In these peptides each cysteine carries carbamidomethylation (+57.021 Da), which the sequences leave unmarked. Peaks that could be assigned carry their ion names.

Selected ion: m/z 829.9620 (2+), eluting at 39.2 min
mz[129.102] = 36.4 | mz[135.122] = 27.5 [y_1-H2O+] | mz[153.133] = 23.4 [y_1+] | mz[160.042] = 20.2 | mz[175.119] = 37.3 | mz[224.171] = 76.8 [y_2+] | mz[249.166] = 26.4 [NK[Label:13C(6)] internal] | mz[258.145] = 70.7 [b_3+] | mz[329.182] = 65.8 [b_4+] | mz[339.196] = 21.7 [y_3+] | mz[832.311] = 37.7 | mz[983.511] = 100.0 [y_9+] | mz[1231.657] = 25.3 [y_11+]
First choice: TGVAVNK[Label:13C(6)]PAEFTVDAK[Label:13C(6)]
Posterior probability: 0.90
PTMs: a heavy SILAC label on K7 and a heavy SILAC label on K16 | Monoisotopic mass: 1657.9078 Da | Error: +1.0 ppm | Backbone bonds with an ion: 7 of 15 | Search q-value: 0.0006 | Observed mass: 1657.909 Da | Residues the ladder does not order: T1-V3, N6-K7, P8-V13

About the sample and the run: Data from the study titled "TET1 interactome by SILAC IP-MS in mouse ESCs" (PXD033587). Sample source (organism): Mus musculus. Recorded for this sample: material: embryonic stem cells; silac mix: Tet1 FLAG IP (light) vs empty vector IP (heavy). The enzyme used for digestion was trypsin. Spectra were acquired by HCD fragmentation; the instrument was LTQ Orbitrap Velos.